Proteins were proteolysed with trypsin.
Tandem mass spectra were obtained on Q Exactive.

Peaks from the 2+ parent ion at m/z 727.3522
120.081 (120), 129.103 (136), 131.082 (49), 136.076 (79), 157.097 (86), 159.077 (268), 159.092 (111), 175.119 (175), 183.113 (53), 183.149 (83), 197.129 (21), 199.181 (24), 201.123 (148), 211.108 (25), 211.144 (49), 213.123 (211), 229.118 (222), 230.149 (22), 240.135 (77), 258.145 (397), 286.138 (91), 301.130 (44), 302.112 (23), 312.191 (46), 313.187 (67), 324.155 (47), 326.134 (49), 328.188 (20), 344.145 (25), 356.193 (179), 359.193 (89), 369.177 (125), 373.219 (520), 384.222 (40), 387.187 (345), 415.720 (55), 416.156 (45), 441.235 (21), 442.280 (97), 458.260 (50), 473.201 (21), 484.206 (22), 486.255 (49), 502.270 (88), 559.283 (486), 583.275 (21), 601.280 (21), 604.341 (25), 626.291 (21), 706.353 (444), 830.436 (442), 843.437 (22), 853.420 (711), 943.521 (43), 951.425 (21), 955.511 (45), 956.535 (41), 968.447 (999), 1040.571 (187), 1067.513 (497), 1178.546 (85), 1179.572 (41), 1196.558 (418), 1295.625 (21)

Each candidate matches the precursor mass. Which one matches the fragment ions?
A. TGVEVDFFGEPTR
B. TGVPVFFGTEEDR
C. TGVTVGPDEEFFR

Answer: A

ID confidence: near certain
Peaks accounted for: y(1) 175.119, y(3) 373.219, y(5) 559.283, y(6) 706.353, y(7) 853.420, y(8) 968.447, y(9) 1067.513, y(10) 1196.558, y(11) 1295.625, b(2) 159.077, b(3) 258.145, b(4) 387.187, b(5) 486.255, b(6) 601.280, b(11) 1178.546, y(3)-NH3 356.193, y(8)-NH3 951.425, b(3)-H2O 240.135, b(4)-H2O 369.177, b(6)-H2O 583.275, a(2) 131.082, a(3) 230.149, a(4) 359.193, a(5) 458.260, internal GV-CO 129.103, internal GV 157.097, internal VE-CO 201.123, internal VE-H2O 211.108, internal VE 229.118, internal GVE 286.138, internal EVD-H2O 326.134, internal VEV 328.188, internal EVD 344.145, immonium F 120.081